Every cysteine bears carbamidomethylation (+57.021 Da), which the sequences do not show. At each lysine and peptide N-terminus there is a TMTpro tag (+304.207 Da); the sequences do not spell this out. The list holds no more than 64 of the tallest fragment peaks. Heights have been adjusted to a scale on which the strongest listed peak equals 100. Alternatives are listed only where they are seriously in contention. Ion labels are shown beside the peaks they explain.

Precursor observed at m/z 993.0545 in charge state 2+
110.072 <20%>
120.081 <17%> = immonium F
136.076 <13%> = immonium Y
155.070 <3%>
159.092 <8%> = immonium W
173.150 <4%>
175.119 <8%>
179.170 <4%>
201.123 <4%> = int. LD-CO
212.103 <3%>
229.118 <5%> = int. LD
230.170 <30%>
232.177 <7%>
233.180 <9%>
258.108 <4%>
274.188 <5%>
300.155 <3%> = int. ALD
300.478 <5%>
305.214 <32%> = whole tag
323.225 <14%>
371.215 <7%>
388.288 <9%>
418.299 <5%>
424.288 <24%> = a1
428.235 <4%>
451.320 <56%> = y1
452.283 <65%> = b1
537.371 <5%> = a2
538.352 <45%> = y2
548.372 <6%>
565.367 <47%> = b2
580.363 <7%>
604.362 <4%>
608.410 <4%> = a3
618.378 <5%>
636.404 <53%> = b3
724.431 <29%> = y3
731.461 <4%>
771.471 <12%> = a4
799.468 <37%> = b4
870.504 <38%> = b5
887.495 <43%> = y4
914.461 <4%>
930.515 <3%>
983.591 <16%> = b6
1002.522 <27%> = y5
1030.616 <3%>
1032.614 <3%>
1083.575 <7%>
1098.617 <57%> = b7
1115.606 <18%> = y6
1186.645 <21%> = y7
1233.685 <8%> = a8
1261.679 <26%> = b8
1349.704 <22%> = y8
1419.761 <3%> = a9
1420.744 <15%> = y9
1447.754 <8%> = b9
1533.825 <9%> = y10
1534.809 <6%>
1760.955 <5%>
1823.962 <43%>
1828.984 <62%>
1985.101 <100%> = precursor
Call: FLAYALDYWSK
Confidence: very high, 99%
Elemental formula: C85[13C]14H143N15[15N]4O23
Mass error: -0.5 ppm
Explained intensity: 74%
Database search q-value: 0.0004
Observed mass: 1984.094 Da

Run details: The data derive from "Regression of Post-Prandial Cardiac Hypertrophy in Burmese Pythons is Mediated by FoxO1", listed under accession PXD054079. Biological source: Python bivittatus. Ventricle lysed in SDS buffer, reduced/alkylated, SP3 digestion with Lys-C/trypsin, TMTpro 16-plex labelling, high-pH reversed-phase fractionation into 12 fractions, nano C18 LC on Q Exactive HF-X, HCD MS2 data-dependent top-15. Sample details: material: heart ventricle tissue; mixed: pooled feeding timepoints (TMT multiplex). The digesting enzyme was trypsin. Instrument: Q Exactive HF-X. Peaks come from MaxQuant's processed lists, in which most multiply charged fragments are given as 1+.